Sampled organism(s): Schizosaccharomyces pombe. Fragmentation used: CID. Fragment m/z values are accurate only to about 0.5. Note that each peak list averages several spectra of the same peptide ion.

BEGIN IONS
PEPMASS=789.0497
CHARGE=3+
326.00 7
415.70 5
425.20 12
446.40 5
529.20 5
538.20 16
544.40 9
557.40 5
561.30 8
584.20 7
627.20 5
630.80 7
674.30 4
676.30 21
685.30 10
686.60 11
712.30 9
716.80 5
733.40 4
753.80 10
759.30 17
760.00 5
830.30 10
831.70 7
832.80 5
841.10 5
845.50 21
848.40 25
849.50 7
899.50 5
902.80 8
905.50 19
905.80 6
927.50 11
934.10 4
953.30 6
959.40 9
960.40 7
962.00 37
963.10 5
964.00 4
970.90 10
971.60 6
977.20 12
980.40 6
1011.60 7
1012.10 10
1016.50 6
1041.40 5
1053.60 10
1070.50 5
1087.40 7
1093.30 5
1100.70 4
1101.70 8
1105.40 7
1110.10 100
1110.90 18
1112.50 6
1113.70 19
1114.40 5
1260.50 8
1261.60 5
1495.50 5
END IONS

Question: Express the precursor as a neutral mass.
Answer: From (m/z − 1.00728) × 3 we get 2364.127 Da.

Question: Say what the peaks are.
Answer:
| m/z | ion |
|---|---|
| 561.30 | y5+ |
| 676.30 | y6+ +D |
| 848.40 | y8+ +AT |
| 1105.40 | y10+ +QE |
| 841.10 | y14++ |
| 970.90 | y16++ +LF |
| 425.20 | b4+ |
| 538.20 | b5+ +L |
| 685.30 | b6+ +F |
| 927.50 | b8+ +NQ |
| 1113.70 | b9+ +W |
| 1260.50 | b10+ +F |
| 630.80 | b10++ |
| 845.50 | b14++ |
| 1053.60 | b18++ |
| 1110.10 | b19++ +I |
| 830.30 | y8-H2O+ |
| 959.40 | y9-H2O+ |
| 544.40 | y10-H2O++ |
| 905.50 | y15-H2O++ |
| 962.00 | y16-H2O++ |
| 1011.60 | y17-H2O++ |
| 899.50 | a8+ |
| 759.30 | y7-H2O+ or b12++ |
| 849.50 | y8+ iso1 |
| 1261.60 | b10+ iso1 |

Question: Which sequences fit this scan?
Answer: DPLVLFNQWFQEATDDEGIK
P(correct): 0.99
Alternatives: nothing close